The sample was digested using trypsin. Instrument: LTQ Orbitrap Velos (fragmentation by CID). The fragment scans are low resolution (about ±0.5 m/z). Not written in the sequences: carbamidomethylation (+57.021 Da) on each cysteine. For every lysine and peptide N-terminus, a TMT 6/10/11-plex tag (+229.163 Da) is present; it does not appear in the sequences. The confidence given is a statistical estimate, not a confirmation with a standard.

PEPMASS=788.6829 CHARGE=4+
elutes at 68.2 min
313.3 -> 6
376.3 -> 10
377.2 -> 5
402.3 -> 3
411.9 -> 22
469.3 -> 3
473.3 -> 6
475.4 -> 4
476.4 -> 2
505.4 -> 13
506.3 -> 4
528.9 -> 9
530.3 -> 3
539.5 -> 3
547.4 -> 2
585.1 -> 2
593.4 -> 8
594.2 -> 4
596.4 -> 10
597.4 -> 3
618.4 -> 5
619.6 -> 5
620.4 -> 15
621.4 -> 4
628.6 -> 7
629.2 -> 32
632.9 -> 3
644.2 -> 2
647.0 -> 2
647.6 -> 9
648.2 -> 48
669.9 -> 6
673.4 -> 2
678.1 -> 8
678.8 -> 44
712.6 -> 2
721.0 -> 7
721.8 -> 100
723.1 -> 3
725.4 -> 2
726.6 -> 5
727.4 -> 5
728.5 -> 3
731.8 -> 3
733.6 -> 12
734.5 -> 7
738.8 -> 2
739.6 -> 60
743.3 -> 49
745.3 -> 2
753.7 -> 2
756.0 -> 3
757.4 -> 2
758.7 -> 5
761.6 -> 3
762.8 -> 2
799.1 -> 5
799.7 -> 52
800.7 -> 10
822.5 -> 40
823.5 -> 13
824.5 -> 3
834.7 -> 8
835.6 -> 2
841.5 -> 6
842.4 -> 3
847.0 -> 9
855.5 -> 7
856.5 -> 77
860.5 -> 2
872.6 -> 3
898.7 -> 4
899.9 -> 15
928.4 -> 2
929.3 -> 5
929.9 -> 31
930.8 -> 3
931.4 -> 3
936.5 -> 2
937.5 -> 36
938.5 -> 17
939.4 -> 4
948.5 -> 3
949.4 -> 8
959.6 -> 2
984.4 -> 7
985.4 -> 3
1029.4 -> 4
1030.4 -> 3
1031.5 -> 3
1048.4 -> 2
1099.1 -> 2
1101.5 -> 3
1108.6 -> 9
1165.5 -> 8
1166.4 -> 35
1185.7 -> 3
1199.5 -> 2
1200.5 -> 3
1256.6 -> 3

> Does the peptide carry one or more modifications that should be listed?
Negative.

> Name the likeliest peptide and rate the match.
TAPEVNSGAEAVELLFKDPEGYK
Chance of being right: 0.99

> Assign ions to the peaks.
[(721.8, "y8 2+"), (799.7, "b14 2+"), (743.3, "b13 2+"), (648.2, "y7 2+"), (678.8, "b12 2+"), (822.5, "y5"), (937.5, "y6"), (629.2, "b11 2+"), (929.9, "b16 2+"), (411.9, "y5 2+"), (938.5, "y6 iso1"), (596.4, "y3"), (376.3, "y1"), (847.0, "b15-H2O 2+"), (1108.6, "b17 2+"), (528.9, "b9 2+"), (593.4, "b10 2+"), (1165.5, "b18 2+"), (841.5, "b6"), (727.4, "b5"), (1185.7, "b10"), (539.5, "y2"), (728.5, "b5 iso1"), (402.3, "b2"), (842.4, "b6 iso1"), (1256.6, "b11"), (597.4, "y3 iso1"), (725.4, "y4"), (928.4, "b7")]

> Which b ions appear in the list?
b2, b5, b6, b7, b9, b10, b11, b12, b13, b14, b16, b17 and b18.